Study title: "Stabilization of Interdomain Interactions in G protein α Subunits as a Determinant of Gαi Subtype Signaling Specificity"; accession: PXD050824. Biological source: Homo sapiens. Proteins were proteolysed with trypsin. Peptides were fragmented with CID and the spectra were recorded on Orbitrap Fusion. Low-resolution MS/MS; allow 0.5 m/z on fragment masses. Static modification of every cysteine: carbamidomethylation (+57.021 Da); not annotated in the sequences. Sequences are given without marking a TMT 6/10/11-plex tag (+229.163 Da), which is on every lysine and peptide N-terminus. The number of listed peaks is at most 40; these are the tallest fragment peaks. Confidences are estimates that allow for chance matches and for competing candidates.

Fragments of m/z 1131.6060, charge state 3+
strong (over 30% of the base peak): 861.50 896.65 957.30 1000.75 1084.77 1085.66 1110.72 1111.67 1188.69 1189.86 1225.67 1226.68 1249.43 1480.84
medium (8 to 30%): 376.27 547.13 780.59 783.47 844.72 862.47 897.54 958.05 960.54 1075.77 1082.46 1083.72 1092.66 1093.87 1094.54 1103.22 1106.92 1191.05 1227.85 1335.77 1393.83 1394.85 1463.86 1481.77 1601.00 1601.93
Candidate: EDLPVITIDPASPQSPESVDLVNEELK
Assignment confidence: 90%
Calculated monoisotopic mass: 3391.8016 Da
Precursor error: -1.6 ppm
Bonds covered: 11 of 26
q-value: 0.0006
Source protein: Sodium/hydrogen exchanger 1 (SLC9A1, P19634)
Location: 712-738
Order taken from the database: E1-V5, T7-I8, P10-A11, P13-S15, P16-V19, D20-L21, N23-L26
Peak identities: 957.30 -> y15(2+), 1225.67 -> b9, 1084.77 -> y18(2+), 1000.75 -> y16(2+), 1188.69 -> y8, 896.65 -> b6, 1110.72 -> b8, 1189.86 -> y8 iso1, 1480.84 -> b12, 861.50 -> y5, 1226.68 -> b9 iso1, 1111.67 -> b8 iso1, 1249.43 -> y21(2+), 897.54 -> b6 iso1, 1481.77 -> b12 iso1, 1393.83 -> b11, 844.72 -> y13(2+) or b14-18(2+), 1394.85 -> b11 iso1, 783.47 -> b5, 1601.00 -> y12, 960.54 -> y6, 1463.86 -> b12-17, 1075.77 -> y18-18(2+), 862.47 -> y5 iso1, 376.27 -> y1, 1103.22 -> b19(2+), 780.59 -> b13-18(2+), 1092.66 -> b8-18